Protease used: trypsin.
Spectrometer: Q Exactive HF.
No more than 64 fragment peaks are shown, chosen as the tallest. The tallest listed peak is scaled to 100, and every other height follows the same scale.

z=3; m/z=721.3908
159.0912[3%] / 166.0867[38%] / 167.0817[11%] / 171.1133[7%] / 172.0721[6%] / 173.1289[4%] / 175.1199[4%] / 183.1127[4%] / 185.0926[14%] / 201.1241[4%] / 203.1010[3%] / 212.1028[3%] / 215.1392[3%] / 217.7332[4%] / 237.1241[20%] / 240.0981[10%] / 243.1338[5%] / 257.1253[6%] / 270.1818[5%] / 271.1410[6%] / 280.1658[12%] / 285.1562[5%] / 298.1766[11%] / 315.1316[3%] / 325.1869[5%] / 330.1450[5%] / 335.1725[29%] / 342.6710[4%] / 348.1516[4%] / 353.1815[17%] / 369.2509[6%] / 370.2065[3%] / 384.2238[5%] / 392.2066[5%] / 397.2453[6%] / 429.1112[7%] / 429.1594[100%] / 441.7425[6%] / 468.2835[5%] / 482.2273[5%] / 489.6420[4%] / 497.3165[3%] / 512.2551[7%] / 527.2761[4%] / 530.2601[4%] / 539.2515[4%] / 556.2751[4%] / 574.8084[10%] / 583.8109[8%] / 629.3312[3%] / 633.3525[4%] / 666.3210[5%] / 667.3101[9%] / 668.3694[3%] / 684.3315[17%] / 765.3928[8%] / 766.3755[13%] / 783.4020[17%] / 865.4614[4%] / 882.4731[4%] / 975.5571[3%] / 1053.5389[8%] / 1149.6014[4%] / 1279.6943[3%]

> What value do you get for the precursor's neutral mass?
2161.151 Da, calculated as (m/z − 1.00728) × 3.

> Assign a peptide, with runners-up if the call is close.
QQLEGQVVGNLLSYPSIVAF
ID confidence: high, 99%

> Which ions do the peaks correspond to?
166.0867: y1 +F
237.1241: y2 +A
633.3525: y6
257.1253: b2 +QQ
370.2065: b3 +L
556.2751: b5 +EG
684.3315: b6 +Q
783.4020: b7 +V
882.4731: b8 +V
1053.5389: b10 +GN
1279.6943: b12 +LL
865.4614: y8-H2O
240.0981: b2-NH3
353.1815: b3-NH3
482.2273: b4-NH3
539.2515: b5-NH3
666.3210: b6-H2O
667.3101: b6-NH3
765.3928: b7-H2O
766.3755: b7-NH3
1149.6014: b11-NH3
271.1410: internal-VGN
280.1658: internal-PSI-H2O
285.1562: internal-GQV
298.1766: internal-PSI
315.1316: internal-EGQ
384.2238: internal-GQVV
397.2453: internal-PSIV
468.2835: internal-PSIVA